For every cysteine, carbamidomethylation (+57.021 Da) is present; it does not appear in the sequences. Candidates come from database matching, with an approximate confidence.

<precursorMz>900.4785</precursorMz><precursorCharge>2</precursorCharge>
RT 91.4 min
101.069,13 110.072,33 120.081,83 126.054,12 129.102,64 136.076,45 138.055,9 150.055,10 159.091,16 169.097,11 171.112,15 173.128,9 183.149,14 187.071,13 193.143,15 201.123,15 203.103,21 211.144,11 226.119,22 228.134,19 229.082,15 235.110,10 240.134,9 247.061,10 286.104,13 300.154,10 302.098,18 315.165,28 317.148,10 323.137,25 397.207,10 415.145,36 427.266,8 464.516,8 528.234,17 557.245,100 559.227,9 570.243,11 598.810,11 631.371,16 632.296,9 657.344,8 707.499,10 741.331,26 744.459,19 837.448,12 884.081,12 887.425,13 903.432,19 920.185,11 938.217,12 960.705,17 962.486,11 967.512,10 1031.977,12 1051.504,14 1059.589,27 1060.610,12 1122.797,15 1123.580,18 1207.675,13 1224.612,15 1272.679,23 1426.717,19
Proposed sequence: [Acetyl]-ADGELNVDSLITRLLE [0.99]
Theoretical neutral mass: 1798.9313 Da
Error: +6.2 ppm
Intensity explained: 16%
Bond coverage: 8 of 15
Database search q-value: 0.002
Neutral mass: 1798.942 Da
Marked peaks: 229.082 b2; 286.104 b3; 415.145 b4; 528.234 b5; 631.371 y5; 741.331 b7; 744.459 y6; 1059.589 y9; 1426.717 b13

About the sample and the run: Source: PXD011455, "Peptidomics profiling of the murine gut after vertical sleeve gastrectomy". The sample was prepared from Mus musculus. Sample conditions: extract: 80% acetonitrile supernatant, HLB solid phase extraction, reduced and alkylated peptides. Digestion protocol: none (no protease). These spectra were measured on Q Exactive.